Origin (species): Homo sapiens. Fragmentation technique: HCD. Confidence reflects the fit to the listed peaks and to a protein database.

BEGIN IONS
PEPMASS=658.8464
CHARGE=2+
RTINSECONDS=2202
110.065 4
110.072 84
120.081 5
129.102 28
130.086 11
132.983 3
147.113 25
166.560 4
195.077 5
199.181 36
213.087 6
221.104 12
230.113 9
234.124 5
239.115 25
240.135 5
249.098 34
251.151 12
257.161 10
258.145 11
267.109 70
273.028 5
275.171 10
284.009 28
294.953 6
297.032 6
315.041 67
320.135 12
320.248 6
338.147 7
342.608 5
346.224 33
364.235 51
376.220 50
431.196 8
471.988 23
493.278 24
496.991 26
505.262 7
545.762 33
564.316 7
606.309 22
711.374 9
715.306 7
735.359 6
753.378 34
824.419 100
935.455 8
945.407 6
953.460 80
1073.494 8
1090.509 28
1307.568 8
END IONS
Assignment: LIHEAFTETQK - very high
Chemical formula: C59H93N15O19 | Theoretical neutral mass: 1315.6772 Da | Precursor error: +0.8 ppm | Backbone bonds with an ion: 9 of 10 | From protein: Protein Smaug homolog 1 (SAMD4A, Q9UPU9) | Taxon: Homo sapiens | Precursor neutral mass: 1315.678 Da
Fragment annotation:
  110.072 imm(H)
  120.081 imm(F)
  129.102 y1-H2O
  130.086 y1-NH3
  147.113 y1
  199.181 a2
  230.113 TQ internal
  239.115 HE-CO internal
  249.098 HE-H2O internal
  251.151 IH internal
  257.161 y2-H2O
  258.145 y2-NH3
  267.109 HE internal
  275.171 y2
  320.135 HEA-H2O internal
  338.147 HEA internal
  346.224 b3-H2O
  364.235 b3
  376.220 y3
  493.278 b4
  505.262 y4
  545.762 y9++
  564.316 b5
  606.309 y5
  711.374 b6
  735.359 y6-H2O
  753.378 y6
  824.419 y7
  935.455 y8-H2O
  953.460 y8
  1073.494 y9-NH3
  1090.509 y9